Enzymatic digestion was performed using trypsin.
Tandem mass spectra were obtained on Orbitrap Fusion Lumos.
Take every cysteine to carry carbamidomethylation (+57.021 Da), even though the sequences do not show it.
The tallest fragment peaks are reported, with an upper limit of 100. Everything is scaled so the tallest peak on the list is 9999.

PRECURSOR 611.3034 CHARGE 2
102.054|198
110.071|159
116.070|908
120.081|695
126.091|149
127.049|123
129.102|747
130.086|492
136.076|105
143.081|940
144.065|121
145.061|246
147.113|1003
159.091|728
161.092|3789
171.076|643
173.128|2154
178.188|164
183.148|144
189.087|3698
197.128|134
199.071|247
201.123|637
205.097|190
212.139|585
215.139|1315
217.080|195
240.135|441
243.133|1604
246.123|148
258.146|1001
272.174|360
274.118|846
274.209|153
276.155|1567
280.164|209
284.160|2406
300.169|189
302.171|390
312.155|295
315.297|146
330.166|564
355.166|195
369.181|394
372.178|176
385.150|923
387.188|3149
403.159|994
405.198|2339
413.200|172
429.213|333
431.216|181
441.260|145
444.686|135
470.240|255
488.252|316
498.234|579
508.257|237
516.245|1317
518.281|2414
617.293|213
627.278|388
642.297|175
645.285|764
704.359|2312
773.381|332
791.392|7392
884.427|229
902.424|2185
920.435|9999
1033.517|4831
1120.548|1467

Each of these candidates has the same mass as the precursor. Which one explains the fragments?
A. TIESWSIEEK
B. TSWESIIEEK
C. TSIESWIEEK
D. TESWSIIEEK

C fits best. In terms of matched b and y ions, the counts are 9 for A, 7 for B, 12 for C and 5 for D.

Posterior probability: 0.99
Identified fragments: 147.113 (y1) | 276.155 (y2) | 405.198 (y3) | 518.281 (y4) | 704.359 (y5) | 791.392 (y6) | 920.435 (y7) | 1033.517 (y8) | 1120.548 (y9) | 189.087 (b2) | 302.171 (b3) | 431.216 (b4) | 129.102 (y1-H2O) | 130.086 (y1-NH3) | 258.146 (y2-H2O) | 387.188 (y3-H2O) | 773.381 (y6-H2O) | 902.424 (y7-H2O) | 508.257 (y8-H2O++) | 171.076 (b2-H2O) | 284.160 (b3-H2O) | 413.200 (b4-H2O) | 161.092 (a2) | 173.128 (int. SI-CO) | 199.071 (int. ES-H2O) | 201.123 (int. SI) | 215.139 (int. IE-CO) | 217.080 (int. ES) | 243.133 (int. IE) | 246.123 (int. SW-CO) | 272.174 (int. WI-CO) | 274.118 (int. SW) | 300.169 (int. WI) | 312.155 (int. SIE-H2O) | 330.166 (int. SIE) | 372.178 (int. IEE) | 385.150 (int. ESW-H2O) | 403.159 (int. ESW) | 429.213 (int. WIE) | 516.245 (int. IESW) | 102.054 (Imm-E) | 159.091 (Imm-W)